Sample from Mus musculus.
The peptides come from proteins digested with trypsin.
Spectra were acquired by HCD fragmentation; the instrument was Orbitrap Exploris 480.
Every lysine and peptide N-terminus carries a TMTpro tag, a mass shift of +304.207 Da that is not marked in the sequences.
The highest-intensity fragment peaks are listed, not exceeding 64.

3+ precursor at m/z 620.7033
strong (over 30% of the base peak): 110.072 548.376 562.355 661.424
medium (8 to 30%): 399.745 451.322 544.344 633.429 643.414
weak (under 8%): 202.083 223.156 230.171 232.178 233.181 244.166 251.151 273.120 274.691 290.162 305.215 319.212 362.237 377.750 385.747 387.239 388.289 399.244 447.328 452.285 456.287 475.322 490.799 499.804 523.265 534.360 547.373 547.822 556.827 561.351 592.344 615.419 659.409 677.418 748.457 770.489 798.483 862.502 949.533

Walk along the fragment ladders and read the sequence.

From precursor m/z 620.7033 and charge 3+, the neutral mass comes to 1859.088 Da.

y ions, from the C-terminus, starting at water plus a proton (19.018):
y1 451.322: +432.304 = K(+304.21)
y2 548.376: +97.054 = P
y3 677.418: +129.042 = E
y4 748.457: +71.039 = A
y5 862.502: +114.045 = N
y6 949.533: +87.031 = S
From the last y ion to the whole peptide (MH+): 910.56 = an unresolved gap

b ladder, read from the N-terminal end, beginning with a proton (1.007):
b1 362.237: +361.230 = G with the terminal +304.21
b2 475.322: +113.085 = L/I
b3 562.355: +87.033 = S
b4 661.424: +99.069 = V
b5 798.483: +137.059 = H

Between the cleavages of b 798.483 and y 949.533, by the precursor mass: 113.09 = L/I

Spectrum assigned to GISVHISNAEPK (calc. 1859.076 Da). The steps do not tell L from I, so the letters chosen there are not shown by the ladders.

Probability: 99%
Fragment ions: 110.072 immonium H; 202.083 internal-SN; 223.156 internal-HI-CO; 251.151 internal-HI; 273.120 internal-SNA; 274.691 y2++; 305.215 tag ion; 362.237 b1; 399.745 b5++; 447.328 a2; 451.322 y1; 456.287 b6++; 475.322 b2; 490.799 b7-H2O++; 499.804 b7++; 534.360 a3; 544.344 b3-H2O; 547.822 b8-H2O++; 548.376 y2; 556.827 b8++; 562.355 b3; 592.344 b9++; 633.429 a4; 643.414 b4-H2O; 659.409 y3-H2O; 661.424 b4; 677.418 y3; 748.457 y4; 770.489 a5; 798.483 b5; 862.502 y5; 949.533 y6